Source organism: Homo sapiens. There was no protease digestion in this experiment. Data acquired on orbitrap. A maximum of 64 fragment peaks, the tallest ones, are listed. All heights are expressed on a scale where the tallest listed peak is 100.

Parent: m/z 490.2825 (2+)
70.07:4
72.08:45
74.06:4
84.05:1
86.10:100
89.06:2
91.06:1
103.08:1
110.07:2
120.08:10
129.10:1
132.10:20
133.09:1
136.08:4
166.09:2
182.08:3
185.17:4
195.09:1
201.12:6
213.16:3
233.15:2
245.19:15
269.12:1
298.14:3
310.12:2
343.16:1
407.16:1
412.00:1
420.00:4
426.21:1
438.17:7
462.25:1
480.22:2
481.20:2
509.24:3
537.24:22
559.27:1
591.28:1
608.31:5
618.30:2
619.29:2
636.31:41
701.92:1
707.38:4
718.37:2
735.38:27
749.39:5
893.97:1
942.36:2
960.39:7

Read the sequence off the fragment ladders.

A precursor at m/z 490.2825 with charge 2+ means a neutral mass of 978.550 Da.

From a start of one proton (1.007), the b ions read from the N-terminal end:
b2 195.09: +194.08 = a gap that fits G + H (order open)
b3 310.12: +115.03 = D
b4 438.17: +128.05 = Q
b5 537.24: +99.07 = V
b6 636.31: +99.07 = V
b7 735.38: +99.07 = V
End of the b ladder to MH+ - H2O: 226.17 = a mass that would fit L/I + L/I

Sequence with mass gaps: <194.08>DQVVV<226.17>.

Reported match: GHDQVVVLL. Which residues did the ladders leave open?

Gap 194.08 -> GH (194.080)
Gap 226.17 -> LL (226.168)
Whole peptide: calculated 978.550 Da, measured 978.550.

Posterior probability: 0.99
Fragment assignments: {"86.10": "immonium L/I", "72.08": "immonium V", "636.31": "b6", "735.38": "b7", "537.24": "b5", "132.10": "y1", "245.19": "y2", "438.17": "b4", "608.31": "a6", "185.17": "internal VL-CO", "707.38": "a7", "213.16": "internal VL", "509.24": "a5", "619.29": "b6-NH3", "618.30": "b6-H2O", "110.07": "immonium H", "310.12": "b3", "480.22": "internal HDQV", "343.16": "internal DQV", "195.09": "b2", "84.05": "immonium Q-NH3"}